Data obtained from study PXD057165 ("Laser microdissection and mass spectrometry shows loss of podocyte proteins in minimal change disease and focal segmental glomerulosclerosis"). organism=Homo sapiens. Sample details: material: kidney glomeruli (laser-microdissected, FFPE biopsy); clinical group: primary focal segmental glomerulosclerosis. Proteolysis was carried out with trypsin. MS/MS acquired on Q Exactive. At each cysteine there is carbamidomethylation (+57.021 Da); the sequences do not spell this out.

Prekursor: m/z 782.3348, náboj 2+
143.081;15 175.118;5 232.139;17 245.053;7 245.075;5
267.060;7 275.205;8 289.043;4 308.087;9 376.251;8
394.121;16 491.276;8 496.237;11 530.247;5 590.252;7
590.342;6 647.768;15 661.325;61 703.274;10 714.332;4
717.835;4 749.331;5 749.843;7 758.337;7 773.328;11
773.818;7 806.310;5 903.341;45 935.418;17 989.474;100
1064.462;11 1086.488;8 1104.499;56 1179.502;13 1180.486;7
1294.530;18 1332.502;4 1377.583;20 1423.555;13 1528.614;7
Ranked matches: {"GETGDDGRDGVGSEGR": 0.90}
Calculated monoisotopic mass: 1562.6557 Da; Precursor mass error: -0.4 ppm; Explained intensity: 57%; Bonds covered: 6 of 15; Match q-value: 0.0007; Protein match: Collagen alpha-3(VI) chain (COL6A3, P12111); Taxon: Homo sapiens; Order taken from the database: G1-E2, T3-D5, G7-D9, G10-E14
Identified fragments:
- 989.474: y(10)
- 661.325: y(7)
- 1104.499: y(11)
- 903.341: b(9)
- 1377.583: y(14)
- 232.139: y(2)
- 773.328: precursor-H2O++
- 1086.488: y(11)-H2O
- 758.337: y(8)-H2O
- 773.818: precursor-NH3++
- 175.118: y(1)